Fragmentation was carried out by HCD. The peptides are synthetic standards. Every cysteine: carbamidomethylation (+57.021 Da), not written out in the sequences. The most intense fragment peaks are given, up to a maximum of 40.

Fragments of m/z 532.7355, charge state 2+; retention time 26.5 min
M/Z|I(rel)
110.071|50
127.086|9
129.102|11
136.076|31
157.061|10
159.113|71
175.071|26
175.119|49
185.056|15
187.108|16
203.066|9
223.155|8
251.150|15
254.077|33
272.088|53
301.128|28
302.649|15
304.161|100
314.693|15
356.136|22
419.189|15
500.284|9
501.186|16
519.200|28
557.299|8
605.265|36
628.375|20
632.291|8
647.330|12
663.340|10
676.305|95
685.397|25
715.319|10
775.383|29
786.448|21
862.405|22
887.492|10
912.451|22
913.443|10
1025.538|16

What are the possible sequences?
DSSVAWDER, confident

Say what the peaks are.
175.119 (y1); 304.161 (y2); 419.189 (y3); 605.265 (y4); 676.305 (y5); 862.405 (y7); 203.066 (b2); 185.056 (b2-H2O); 272.088 (b3-H2O); 175.071 (a2); 159.113 (int(SV-CO)); 187.108 (int(SV))

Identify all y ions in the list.
y1, y2, y3, y4, y5 and y7.

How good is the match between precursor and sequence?
The m/z should be 532.7358 in theory, so the error is -0.6 ppm.

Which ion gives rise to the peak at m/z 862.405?
The identity of the m/z 862.405 peak is y7: the last 7 residues (SVAWDER), charge 1+.

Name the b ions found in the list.
b2.